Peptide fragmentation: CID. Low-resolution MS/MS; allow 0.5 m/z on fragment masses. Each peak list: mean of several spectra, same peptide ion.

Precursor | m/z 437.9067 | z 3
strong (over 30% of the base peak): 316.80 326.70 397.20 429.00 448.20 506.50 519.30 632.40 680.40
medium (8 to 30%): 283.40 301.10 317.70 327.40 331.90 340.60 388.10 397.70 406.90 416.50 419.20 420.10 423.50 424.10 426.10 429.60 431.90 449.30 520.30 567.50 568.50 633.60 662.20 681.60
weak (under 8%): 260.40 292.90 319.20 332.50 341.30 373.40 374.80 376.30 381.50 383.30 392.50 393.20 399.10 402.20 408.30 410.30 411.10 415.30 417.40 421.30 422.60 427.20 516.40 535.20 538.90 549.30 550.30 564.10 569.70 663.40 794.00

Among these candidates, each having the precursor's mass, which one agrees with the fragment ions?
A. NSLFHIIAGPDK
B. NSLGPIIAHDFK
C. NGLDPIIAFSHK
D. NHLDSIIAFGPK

Pick D, NHLDSIIAFGPK. Series b and y, matched ions: 3 for A, 1 for B, 2 for C and 14 for D.

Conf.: 99%
Fragment ions:
mz,ion
301.10,y(3)
316.80,y(6)^2+
331.90,b(6)-18^2+
340.60,b(6)^2+
373.40,y(7)^2+
397.20,b(7)^2+
448.20,y(4)
449.30,y(4) iso1
506.50,b(9)^2+
519.30,y(5)
520.30,y(5) iso1
549.30,b(5)-18
632.40,y(6)
633.60,y(6) iso1
680.40,b(6)
681.60,b(6) iso1